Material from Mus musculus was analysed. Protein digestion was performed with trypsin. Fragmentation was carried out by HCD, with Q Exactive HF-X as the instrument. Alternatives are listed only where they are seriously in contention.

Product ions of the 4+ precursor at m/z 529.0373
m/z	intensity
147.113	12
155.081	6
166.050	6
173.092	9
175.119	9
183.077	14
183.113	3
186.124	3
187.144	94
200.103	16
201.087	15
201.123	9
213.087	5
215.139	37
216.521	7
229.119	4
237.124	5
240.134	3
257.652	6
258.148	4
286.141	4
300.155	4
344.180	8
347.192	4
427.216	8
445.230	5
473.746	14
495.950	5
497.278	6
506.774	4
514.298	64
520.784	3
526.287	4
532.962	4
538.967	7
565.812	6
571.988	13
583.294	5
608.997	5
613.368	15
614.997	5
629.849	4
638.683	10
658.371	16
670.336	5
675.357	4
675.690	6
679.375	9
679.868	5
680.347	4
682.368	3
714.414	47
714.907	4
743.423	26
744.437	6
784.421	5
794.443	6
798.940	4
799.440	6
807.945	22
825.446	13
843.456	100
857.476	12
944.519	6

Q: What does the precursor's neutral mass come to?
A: The m/z less the proton mass (1.00728), all multiplied by 4, is 2112.120 Da.

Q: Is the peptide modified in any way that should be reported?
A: None to report.

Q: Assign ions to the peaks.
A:
y1 147.11
b2-NH3 183.08
b2 200.10
y2-H2O 258.15
internal VEG 286.14
internal AEV 300.16
y3 347.19
y15+++ 495.95
y16+++ 538.97
y11++ 565.81
y17+++ 571.99
y18+++ 615.00
y19+++ 638.68
y13++ 658.37
b14-NH3++ 675.36
y14++ 714.91
y15++ 743.42
y16-H2O++ 798.94
y16-H2O++ isotope 799.44
y16++ 807.95
y17++ 857.48

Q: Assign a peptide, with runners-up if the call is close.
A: AQAEVEGLGKGVARLSAEAEK, probability 99%
Another precursor seems to contribute: TLETVPLER/2 at m/z 529.30, with y1 175.12, b2 215.14, b3 344.18, b4 445.23, y4 514.30, y5 613.37, y6 714.41, y7 843.46